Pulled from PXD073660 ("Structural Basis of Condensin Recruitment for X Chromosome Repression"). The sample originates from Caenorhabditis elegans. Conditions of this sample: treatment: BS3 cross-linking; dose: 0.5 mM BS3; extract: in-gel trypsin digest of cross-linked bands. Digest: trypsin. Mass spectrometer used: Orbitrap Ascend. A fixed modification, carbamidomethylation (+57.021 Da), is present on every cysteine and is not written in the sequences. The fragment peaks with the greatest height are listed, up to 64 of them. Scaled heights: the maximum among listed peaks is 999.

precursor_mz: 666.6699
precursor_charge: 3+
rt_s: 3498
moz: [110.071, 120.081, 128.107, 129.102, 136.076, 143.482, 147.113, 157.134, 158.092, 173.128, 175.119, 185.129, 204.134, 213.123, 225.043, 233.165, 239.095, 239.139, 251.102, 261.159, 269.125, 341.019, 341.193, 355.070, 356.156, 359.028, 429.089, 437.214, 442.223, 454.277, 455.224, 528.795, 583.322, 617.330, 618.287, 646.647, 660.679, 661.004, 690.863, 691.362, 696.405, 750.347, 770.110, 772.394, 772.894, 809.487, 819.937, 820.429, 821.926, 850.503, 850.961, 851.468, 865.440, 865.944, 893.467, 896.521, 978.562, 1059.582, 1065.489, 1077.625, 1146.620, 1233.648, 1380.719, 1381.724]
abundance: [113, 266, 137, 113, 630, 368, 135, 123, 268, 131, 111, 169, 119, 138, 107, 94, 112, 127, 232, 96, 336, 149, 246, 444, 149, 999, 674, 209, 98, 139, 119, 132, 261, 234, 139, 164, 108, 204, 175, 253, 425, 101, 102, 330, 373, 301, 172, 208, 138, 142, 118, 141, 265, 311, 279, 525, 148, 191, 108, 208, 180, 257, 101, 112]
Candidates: {"[Delta:H(2)C(2)]-NQSVYFSSYSLLELHGK": "90%"}
Monoisotopic mass: 1996.9894 Da | Mass error: -0.8 ppm | Share of listed intensity explained: 54% | Measured neutral mass: 1996.988 Da | Residues whose order the peaks leave open: N1-Q2
Fragment assignments: 147.113 is y1; 204.134 is y2; 341.193 is y3; 454.277 is y4; 583.322 is y5; 696.405 is y6; 809.487 is y7; 896.521 is y8; 1059.582 is y9; 1146.620 is y10; 1233.648 is y11; 617.330 is y11 2+; 1380.719 is y12; 690.863 is y12 2+; 772.394 is y13 2+; 821.926 is y14 2+; 865.440 is y15 2+; 269.125 is b2; 356.156 is b3; 455.224 is b4; 618.287 is b5; 129.102 is y1-H2O; 437.214 is b4-H2O; 661.004 is precursor-NH3 3+; 251.102 is int. SY; 110.071 is imm(H); 120.081 is imm(F); 136.076 is imm(Y); 691.362 is y12 2+ 13C; 772.894 is y13 2+ 13C; 865.944 is y15 2+ 13C; 1381.724 is y12 13C